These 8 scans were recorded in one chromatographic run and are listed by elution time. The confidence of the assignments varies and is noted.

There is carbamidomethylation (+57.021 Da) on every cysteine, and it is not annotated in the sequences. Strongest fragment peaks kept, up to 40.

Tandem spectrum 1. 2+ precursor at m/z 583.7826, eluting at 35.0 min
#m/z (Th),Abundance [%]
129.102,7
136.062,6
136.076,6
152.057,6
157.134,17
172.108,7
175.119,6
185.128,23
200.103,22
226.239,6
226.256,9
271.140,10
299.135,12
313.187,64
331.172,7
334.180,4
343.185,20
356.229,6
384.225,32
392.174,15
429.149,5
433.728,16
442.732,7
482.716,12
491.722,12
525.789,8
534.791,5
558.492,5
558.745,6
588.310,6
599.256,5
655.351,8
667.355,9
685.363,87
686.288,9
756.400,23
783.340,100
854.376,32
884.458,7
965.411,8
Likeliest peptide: LAQAPSGIS(ph)SR
Est. probability: 0.50
Competing matches: LAQAPSGISS(ph)R (0.45)
Measured neutral mass: 1165.551 Da
Labelled peaks (best match):
a2 157.134
internal-AQ-CO 172.108
y1 175.119
b2 185.128
internal-AQ 200.103
internal-AQA 271.140
b3 313.187
y3-H3PO4 331.172
y7-H3PO4++ 343.185
a4 356.229
b4 384.225
y7++ 392.174
y3 429.149
y9-H3PO4++ 442.732
y9-H2O++ 482.716
y9++ 491.722
parent-H3PO4++ 534.791
y6-H3PO4 588.310
y5 599.256
y7-H3PO4 685.363
y6 686.288
y8-H3PO4 756.400
y7 783.340
y8 854.376
y9-H3PO4 884.458
y9-NH3 965.411

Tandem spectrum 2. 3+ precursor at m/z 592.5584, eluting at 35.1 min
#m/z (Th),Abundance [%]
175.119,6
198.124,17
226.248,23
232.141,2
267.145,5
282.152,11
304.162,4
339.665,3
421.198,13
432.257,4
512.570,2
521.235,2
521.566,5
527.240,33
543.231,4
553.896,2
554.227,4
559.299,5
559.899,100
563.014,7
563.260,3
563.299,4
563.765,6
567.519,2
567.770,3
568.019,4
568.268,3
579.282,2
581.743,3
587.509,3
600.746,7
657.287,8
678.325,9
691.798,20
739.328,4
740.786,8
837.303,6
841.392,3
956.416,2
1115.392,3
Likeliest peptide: S(ph)KS(ph)LDEDYDMKER
Est. probability: 0.99
Theoretical neutral mass: 1774.6522 Da
Backbone bonds with an ion: 11 of 12
Measured neutral mass: 1774.653 Da
Labelled peaks:
y1 175.119
b2-H3PO4 198.124
y4++ 282.152
y2 304.162
y5++ 339.665
y6++ 421.198
y3 432.257
y8++ 543.231
parent-H3PO4+++ 559.899
y4 563.299
y9++ 600.746
y10++ 657.287
y5 678.325
y11-H3PO4++ 691.798
y11++ 740.786
b7-H3PO4 837.303
y6 841.392
y7 956.416
b9-H3PO4 1115.392

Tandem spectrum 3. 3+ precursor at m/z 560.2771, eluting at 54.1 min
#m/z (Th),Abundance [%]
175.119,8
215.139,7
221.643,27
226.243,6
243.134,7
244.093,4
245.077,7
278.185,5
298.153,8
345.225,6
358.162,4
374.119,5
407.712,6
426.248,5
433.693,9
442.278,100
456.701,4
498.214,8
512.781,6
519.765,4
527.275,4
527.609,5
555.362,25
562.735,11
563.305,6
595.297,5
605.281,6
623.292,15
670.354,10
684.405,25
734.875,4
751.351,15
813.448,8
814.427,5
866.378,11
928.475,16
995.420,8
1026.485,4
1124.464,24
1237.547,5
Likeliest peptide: LRS(ph)SVQDEELPVAR
Est. probability: 0.70
Competing matches: LRSS(ph)VQDEELPVAR (0.30)
Protein: Protein ENHANCED DISEASE RESISTANCE 4 (EDR4, Q9FHK4)
Species: Arabidopsis thaliana
Measured neutral mass: 1677.809 Da
Labelled peaks (best match):
y1 175.119
internal-EL-CO 215.139
y4++ 221.643
internal-EL 243.134
internal-QD 244.093
internal-DE 245.077
y5++ 278.185
y3 345.225
internal-DEE 374.119
b4-H3PO4 426.248
b7++ 433.693
y4 442.278
b8++ 498.214
y9-H2O++ 519.765
y5 555.362
b9++ 562.735
a5 595.297
b5-H2O 605.281
b5 623.292
y6 684.405
b6 751.351
y7 813.448
b7 866.378
y8 928.475
b8 995.420
b9-H3PO4 1026.485
b9 1124.464
b10 1237.547

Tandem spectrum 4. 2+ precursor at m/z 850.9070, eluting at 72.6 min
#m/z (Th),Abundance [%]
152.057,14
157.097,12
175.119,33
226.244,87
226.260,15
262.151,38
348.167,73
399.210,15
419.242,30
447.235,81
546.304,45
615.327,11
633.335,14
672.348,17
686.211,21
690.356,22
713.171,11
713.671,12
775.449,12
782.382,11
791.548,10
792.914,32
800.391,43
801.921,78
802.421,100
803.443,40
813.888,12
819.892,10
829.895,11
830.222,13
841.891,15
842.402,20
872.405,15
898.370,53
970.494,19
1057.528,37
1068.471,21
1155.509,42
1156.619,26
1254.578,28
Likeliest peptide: (pyro)-QVHVVSGLPAAS(ph)STER
Est. probability: 0.35
Competing matches: (pyro)-QVHVVSGLPAASS(ph)TER (0.35); (pyro)-QVHVVSGLPAASST(ph)ER (0.20)
Measured neutral mass: 1699.799 Da
Labelled peaks (best match):
y1 175.119
b3 348.167
a4 419.242
b4 447.235
b5 546.304
b6-H2O 615.327
b6 633.335
b7-H2O 672.348
b7 690.356
a8 775.449
y8-H3PO4 800.391
parent-H3PO4++ 801.921
parent-H3PO4++ M+1 802.421
b8 803.443
parent-H2O++ 841.891
parent-NH3++ 842.402
y8 898.370
y10-H3PO4 970.494
y11-H3PO4 1057.528
y10 1068.471
y11 1155.509
y12 1254.578

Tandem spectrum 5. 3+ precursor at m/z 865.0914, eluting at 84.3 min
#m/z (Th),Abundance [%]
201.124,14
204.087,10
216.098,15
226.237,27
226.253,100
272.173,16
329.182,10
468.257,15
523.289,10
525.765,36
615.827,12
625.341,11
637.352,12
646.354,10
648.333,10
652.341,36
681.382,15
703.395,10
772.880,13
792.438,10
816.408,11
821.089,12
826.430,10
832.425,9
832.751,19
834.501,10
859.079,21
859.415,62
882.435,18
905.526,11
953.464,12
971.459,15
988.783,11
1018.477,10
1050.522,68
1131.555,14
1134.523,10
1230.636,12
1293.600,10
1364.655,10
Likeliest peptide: QSLAHLAALQSQLYSS(ph)YPSPSHK
Est. probability: 0.30
Competing matches: QSLAHLAALQSQLYS(ph)SYPSPSHK (0.25); QSLAHLAALQSQLYSSYPS(ph)PSHK (0.25)
Measured neutral mass: 2592.252 Da
Labelled peaks (best match):
b2 216.098
b3 329.182
y4 468.257
y6 652.341
b13++ 681.382
b7-H2O 703.395
b8 792.438
parent-H3PO4+++ 832.425
parent-H2O+++ 859.079
parent-NH3+++ 859.415
b9 905.526
b17++ 971.459
y10-H3PO4 1134.523

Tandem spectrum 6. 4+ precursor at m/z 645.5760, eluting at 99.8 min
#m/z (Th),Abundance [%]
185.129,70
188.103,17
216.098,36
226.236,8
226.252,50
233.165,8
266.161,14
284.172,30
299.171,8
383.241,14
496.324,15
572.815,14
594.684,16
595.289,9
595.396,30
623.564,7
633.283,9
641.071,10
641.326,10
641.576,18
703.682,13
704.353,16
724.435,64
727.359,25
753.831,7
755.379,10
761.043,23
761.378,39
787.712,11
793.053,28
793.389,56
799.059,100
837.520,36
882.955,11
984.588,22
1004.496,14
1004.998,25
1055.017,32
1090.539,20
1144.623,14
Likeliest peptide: AINTATNEEKESFCFIEVIVHK
Est. probability: 0.99
Theoretical neutral mass: 2578.2737 Da
Backbone bonds with an ion: 14 of 21
Measured neutral mass: 2578.275 Da
Labelled peaks:
b2 185.129
internal-NT-CO 188.103
internal-NT 216.098
y2-H2O 266.161
y2 284.172
b3 299.171
y3 383.241
y4 496.324
y9++ 572.815
y5 595.396
parent-H2O++++ 641.071
parent-NH3++++ 641.326
parent-NH3++++ M+1 641.576
y17+++ 703.682
y6 724.435
y18+++ 727.359
y19+++ 761.043
y19+++ M+1 761.378
y20+++ 799.059
y7 837.520
y14++ 882.955
y8 984.588
y16++ 1004.496
y16++ M+1 1004.998
y17++ 1055.017
y18++ 1090.539
y9 1144.623

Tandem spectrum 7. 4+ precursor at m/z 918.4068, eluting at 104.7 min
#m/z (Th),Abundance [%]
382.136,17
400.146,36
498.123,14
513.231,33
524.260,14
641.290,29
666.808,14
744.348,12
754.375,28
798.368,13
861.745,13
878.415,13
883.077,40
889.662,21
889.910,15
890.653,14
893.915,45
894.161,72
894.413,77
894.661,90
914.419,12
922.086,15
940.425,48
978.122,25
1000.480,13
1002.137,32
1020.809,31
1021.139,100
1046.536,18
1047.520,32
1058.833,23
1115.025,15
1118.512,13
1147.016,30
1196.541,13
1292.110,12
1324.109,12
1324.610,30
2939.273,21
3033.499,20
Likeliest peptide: S(ph)NSELGAIGDPSAVGPMHDQM(ox)HNLQM(ox)LEAAFYK
Est. probability: 0.60
Competing matches: SNS(ph)ELGAIGDPSAVGPMHDQM(ox)HNLQM(ox)LEAAFYK (0.20)
Measured neutral mass: 3669.598 Da
Labelled peaks (best match):
b4-H3PO4 400.146
b4 498.123
b5-H3PO4 513.231
b7-H3PO4 641.290
b8-H3PO4 754.375
y14++ 878.415
y23+++ 883.077
parent-H3PO4++++ 893.915
parent-H3PO4++++ M+1 894.161
parent-H3PO4++++ M+2 894.413
parent-H3PO4++++ M+3 894.661
y25+++ 940.425
y26+++ 978.122
y28+++ 1020.809
y28+++ M+1 1021.139
y18++ 1118.512
y19++ 1147.016
y20++ 1196.541
y23-CH4SO++ 1292.110
y23++ 1324.109
y23++ M+1 1324.610

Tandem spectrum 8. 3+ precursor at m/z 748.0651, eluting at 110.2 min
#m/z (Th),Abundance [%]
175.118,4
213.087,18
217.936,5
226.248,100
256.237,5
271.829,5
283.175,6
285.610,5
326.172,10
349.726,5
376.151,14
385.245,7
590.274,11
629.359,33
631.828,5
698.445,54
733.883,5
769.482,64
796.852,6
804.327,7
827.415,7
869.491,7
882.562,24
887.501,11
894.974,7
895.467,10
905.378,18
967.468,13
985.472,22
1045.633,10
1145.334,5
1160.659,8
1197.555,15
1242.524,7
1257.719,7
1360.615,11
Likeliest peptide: KLAFS(ph)TVGTPDYIAPEVLLK
Est. probability: 0.70
Competing matches: KLAFST(ph)VGTPDYIAPEVLLK (0.20)
Measured neutral mass: 2241.173 Da
Labelled peaks (best match):
internal-PD 213.087
internal-PEV 326.172
y6++ 349.726
internal-PDY 376.151
y7++ 385.245
b11-H2O++ 590.274
y11++ 629.359
b12-H3PO4++ 631.828
y6 698.445
y7 769.482
b7 827.415
y8 882.562
b9-H3PO4 887.501
b9-H2O 967.468
b9 985.472
y9 1045.633
y10 1160.659
b11 1197.555
y11 1257.719
b12 1360.615

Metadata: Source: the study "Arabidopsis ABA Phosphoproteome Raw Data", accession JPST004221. Species of origin: Arabidopsis thaliana. The sample: strain: Col-0; genotype: wild type; material: shoot; treatment: abscisic acid (ABA); dose: 50 µM; time: 90 min; extract: phosphopeptide enrichment (HAMMOC). Proteins were digested with trypsin. Fragmentation: HCD; instrument: Q Exactive.